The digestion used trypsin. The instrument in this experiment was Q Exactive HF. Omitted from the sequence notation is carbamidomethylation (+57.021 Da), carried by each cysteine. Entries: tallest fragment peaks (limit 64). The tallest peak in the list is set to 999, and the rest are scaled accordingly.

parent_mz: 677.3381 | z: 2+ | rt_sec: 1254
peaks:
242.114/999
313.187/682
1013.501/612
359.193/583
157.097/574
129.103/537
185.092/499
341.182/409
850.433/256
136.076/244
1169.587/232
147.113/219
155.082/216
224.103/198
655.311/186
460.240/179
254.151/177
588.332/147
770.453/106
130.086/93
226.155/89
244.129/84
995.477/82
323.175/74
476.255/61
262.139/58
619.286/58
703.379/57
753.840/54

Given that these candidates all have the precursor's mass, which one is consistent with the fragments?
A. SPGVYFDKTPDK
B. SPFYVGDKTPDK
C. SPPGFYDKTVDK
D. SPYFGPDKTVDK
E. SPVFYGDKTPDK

A; SPGVYFDKTPDK.

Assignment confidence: 99%
Fragment ions:
* 147.113 = y1 +K
* 262.139 = y2 +D
* 359.193 = y3 +P
* 460.240 = y4 +T
* 588.332 = y5 +K
* 850.433 = y7 +FD
* 1013.501 = y8 +Y
* 1169.587 = y10 +GV
* 185.092 = b2 +SP
* 242.114 = b3 +G
* 341.182 = b4 +V
* 995.477 = b9
* 129.103 = y1-H2O
* 130.086 = y1-NH3
* 244.129 = y2-H2O
* 224.103 = b3-H2O
* 323.175 = b4-H2O
* 157.097 = a2
* 313.187 = a4
* 155.082 = int(PG)
* 254.151 = int(PGV)
* 136.076 = imm Y